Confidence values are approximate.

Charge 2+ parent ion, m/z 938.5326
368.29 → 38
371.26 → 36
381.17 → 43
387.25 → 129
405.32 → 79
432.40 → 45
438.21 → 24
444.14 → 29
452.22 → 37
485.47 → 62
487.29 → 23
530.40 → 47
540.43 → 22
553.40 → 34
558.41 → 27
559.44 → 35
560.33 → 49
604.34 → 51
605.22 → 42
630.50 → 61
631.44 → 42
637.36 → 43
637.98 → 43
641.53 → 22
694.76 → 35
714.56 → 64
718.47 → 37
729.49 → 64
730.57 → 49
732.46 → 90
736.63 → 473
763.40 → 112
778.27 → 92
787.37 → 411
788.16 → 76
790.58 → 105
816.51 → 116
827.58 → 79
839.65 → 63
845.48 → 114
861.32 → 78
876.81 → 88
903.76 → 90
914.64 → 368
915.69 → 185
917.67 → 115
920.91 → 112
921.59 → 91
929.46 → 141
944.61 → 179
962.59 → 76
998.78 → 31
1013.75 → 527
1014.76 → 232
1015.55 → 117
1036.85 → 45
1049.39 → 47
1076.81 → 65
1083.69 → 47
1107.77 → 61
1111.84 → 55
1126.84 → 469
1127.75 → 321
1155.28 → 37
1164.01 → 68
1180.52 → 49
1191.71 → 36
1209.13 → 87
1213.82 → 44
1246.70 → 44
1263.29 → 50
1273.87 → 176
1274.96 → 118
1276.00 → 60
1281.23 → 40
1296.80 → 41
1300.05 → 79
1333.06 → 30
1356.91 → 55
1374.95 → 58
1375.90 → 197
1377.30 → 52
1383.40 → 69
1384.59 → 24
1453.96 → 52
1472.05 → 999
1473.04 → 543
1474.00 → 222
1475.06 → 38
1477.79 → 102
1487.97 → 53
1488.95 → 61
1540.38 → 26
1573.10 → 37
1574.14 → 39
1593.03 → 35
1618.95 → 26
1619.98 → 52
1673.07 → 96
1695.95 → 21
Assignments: y3-H2O at 371.26, b4-H2O at 387.25, b4 at 405.32, y5 at 630.50, y6 at 729.49, b7-H2O at 732.46, y13^2 at 736.63, y14-H2O^2 at 778.27, y14^2 at 787.37, b8-H2O at 845.48, y8 at 914.64, y8 M+1 at 915.69, precursor-H2O^2 at 929.46, b9-H2O at 944.61, b9 at 962.59, y9 at 1013.75, y9 M+1 at 1014.76, b10 at 1076.81, y10 at 1126.84, y10 M+1 at 1127.75, y11 at 1273.87, y11 M+1 at 1274.96, y13-H2O at 1453.96, y13 at 1472.05, y13 M+1 at 1473.04, b14 at 1487.97, b14 M+1 at 1488.95, y14 at 1573.10, y14 M+1 at 1574.14
What it could be:
- FGVTPTFLVNAVQLEIK	firm
Modifications: none
Elemental formula: C89H142N20O24
Error: +0.0 ppm
Cleavages seen: 10 of 16

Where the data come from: Species sampled: Populus tremula x Populus alba. Sample details: strain: INRA 717-1B4; material: leaf; extract: chitin bead affinity pull-down, SDS-PAGE gel slice in-gel tryptic digest. Protein digestion was performed with trypsin. Instrument = LTQ Orbitrap Velos. Fragments were measured at unit resolution, so match them within 0.5 m/z.